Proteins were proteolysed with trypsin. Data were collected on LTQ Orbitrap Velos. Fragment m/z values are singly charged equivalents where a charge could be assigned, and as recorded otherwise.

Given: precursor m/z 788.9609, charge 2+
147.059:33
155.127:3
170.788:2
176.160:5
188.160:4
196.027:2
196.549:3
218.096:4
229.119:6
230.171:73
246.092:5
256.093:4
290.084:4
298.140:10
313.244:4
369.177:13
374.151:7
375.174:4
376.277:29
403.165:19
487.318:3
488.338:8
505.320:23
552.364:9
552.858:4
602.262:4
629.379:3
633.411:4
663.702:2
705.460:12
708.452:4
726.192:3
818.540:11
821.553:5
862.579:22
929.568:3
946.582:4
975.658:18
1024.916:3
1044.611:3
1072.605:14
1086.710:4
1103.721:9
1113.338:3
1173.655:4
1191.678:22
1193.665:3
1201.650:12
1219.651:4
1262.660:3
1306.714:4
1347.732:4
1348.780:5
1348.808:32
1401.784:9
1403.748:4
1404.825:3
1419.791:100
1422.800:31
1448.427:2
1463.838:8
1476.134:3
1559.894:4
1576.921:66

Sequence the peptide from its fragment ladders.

The precursor ion at m/z 788.9609 carries charge 2+, so its neutral mass is 1575.907 Da.

y series (read from the C-terminus; start 19.018, water plus a proton):
y1 376.277: +357.259 = K(+229.16)
y2 505.320: +129.043 = E
y3 862.579: +357.259 = K(+229.16)
y4 975.658: +113.079 = L/I
y5 1103.721: +128.063 = Q
y7 1348.808: +245.087 = a gap that could be A + C(+71.04), or M + N
y8 1463.838: +115.030 = D
From the last y ion to the intact peptide (MH+): 113.08 = L/I

b series read N-terminus first; origin at a proton (1.007):
b2 229.119: +228.112 = a gap that could be D + L/I, or E + V, or M + P
b3 403.165: +174.046 = C(+71.04)
b5 602.262: +199.097 = a gap that could be A + Q
b7 1072.605: +470.343 = a gap that could be K(+229.16) + L/I
b8 1201.650: +129.045 = E
MH+ - H2O - last b ion: 357.25 = K(+229.16)

b 403.165 plus y 1103.721 differs from the neutral mass plus two protons by 71.04 = A

Matched peptide: LDC[+71.0371]AQLK[+229.1629]EK[+229.1629]. Calculated mass: 1575.906 Da. The mass differences alone cannot distinguish L from I.

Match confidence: near certain, 99%
Peak labels: b2 at 229.12; cleaved tag at 230.17; int. C[+71.0371]AQ at 374.15; a3 at 375.17; y1 at 376.28; b3 at 403.17; y4 2+ at 488.34; y2 at 505.32; y5 2+ at 552.36; b5 at 602.26; y3 at 862.58; y4 at 975.66; a7 at 1044.61; b7 at 1072.61; y5 at 1103.72; a8 at 1173.66; b8 at 1201.65; y7 at 1348.81; y8 at 1463.84; p at 1576.92